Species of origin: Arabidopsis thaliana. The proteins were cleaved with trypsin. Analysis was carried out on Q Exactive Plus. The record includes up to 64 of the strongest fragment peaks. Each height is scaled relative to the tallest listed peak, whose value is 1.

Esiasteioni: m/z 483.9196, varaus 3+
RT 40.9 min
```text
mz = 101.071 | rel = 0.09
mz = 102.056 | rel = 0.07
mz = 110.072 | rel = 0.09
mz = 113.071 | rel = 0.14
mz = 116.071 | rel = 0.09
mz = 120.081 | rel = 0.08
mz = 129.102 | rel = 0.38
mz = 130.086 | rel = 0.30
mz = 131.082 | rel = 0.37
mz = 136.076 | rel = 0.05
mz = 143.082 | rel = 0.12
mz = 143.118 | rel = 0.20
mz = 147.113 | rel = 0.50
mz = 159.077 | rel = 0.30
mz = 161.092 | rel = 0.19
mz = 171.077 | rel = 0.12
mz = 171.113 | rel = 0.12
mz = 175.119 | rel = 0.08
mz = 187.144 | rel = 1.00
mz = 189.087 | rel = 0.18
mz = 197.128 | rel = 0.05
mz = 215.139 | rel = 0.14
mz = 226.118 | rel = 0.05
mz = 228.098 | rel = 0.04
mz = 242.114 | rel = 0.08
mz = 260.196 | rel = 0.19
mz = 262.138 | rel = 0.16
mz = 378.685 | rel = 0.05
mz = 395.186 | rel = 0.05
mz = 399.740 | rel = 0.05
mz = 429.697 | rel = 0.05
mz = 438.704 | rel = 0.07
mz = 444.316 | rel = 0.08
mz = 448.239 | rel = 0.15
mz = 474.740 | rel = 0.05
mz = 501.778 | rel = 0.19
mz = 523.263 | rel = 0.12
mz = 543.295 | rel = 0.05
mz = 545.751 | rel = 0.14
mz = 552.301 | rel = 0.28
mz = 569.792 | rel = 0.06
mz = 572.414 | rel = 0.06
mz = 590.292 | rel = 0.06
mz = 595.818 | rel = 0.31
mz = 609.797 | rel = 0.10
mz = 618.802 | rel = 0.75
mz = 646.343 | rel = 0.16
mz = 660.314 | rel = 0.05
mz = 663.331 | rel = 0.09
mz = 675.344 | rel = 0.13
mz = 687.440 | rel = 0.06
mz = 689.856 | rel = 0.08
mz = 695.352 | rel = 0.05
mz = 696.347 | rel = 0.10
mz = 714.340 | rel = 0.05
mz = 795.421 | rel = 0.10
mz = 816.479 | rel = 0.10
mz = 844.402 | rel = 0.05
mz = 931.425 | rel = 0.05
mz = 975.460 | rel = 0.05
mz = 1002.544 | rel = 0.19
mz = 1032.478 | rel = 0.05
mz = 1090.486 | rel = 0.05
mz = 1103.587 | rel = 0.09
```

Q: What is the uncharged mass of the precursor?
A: M = (m/z − 1.00728) × 3 = 1448.737 Da.

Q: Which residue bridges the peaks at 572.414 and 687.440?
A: The distance between the peaks is 115.026, which fits the residue mass of aspartate (D), 115.027.

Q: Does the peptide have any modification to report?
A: Modifications to report: none.

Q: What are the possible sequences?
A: ASTSTGEEDKAIIK
Match confidence: almost certain

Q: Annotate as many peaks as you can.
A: 187.144 is y3²⁺ | 147.113 is y1 | 129.102 is y1-H2O | 131.082 is a2 | 595.818 is y11²⁺ | 159.077 is b2 | 130.086 is y1-NH3 | 552.301 is y10²⁺ | 161.092 is int. ST-CO | 260.196 is y2 | 501.778 is y9²⁺ | 1002.544 is y9 | 189.087 is int. ST | 646.343 is y12²⁺ | 171.077 is int. ST-H2O | 816.479 is y7 | 1103.587 is y10 | 689.856 is y13²⁺ | 242.114 is b3-H2O | 444.316 is y4 | 102.056 is imm E | 572.414 is y5 | 687.440 is y6 | 543.295 is y10-H2O²⁺ | 399.740 is y7-H2O²⁺

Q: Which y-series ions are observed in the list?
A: y1, y2, y3, y4, y5, y6, y7, y9, y10, y11, y12 and y13.

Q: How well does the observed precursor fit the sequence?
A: With a calculated m/z of 483.9192, the error comes to +0.8 ppm.

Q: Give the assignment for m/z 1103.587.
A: The ion y10 gives the peak at m/z 1103.587; it corresponds to the last 10 residues (TGEEDKAIIK), charge 1+.